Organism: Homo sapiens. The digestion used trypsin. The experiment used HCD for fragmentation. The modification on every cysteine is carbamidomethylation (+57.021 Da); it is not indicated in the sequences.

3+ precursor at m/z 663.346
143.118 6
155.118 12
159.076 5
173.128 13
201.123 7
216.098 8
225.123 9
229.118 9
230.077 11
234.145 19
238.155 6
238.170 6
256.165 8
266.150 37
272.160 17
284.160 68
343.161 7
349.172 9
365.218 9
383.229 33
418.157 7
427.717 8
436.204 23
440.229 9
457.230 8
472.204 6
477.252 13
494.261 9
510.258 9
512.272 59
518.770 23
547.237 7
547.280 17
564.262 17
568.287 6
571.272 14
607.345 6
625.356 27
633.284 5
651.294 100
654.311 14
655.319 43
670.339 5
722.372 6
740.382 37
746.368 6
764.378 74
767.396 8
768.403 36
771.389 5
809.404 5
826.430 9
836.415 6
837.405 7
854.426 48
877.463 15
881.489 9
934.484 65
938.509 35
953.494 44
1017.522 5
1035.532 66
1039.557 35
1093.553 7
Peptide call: (ac)-LQVELDNVTGLLSQSDSK
Probability: 99%
Modifications: acetylation on the N-terminus | Formula: C84H142N22O33 | Monoisotopic mass: 1987.0110 Da | Protein match: Myosin-9 (MYH9, P35579) | Location: 1278-1295 | Observed mass: 1987.016 Da
Peak annotations: 159.08: internal TG | 173.13: internal VT-CO | 201.12: internal VT | 216.10: internal SQ | 229.12: internal VE | 230.08: internal DN | 234.15: y_2+ | 256.17: a_2+ | 266.15: b_2-H2O+ | 272.16: internal TGL | 284.16: b_2+ | 343.16: internal LDN | 349.17: y_3+ | 365.22: b_3-H2O+ | 383.23: b_3+ | 418.16: internal SQSD | 436.20: y_4+ | 457.23: internal VELD | 472.20: internal ELDN | 494.26: b_4-H2O+ | 512.27: b_4+ | 547.24: y_5-NH3+ | 564.26: y_5+ | 607.35: b_5-H2O+ | 625.36: b_5+ | 633.28: y_6-H2O+ | 651.29: y_6+ | 722.37: b_6-H2O+ | 740.38: b_6+ | 746.37: y_7-H2O+ | 764.38: y_7+ | 826.43: a_7+ | 836.42: b_7-H2O+ | 837.41: b_7-NH3+ | 854.43: b_7+ | 877.46: y_8+ | 934.48: y_9+ | 953.49: b_8+ | 1017.52: y_10-H2O+ | 1035.53: y_10+ | 1093.55: b_10-H2O+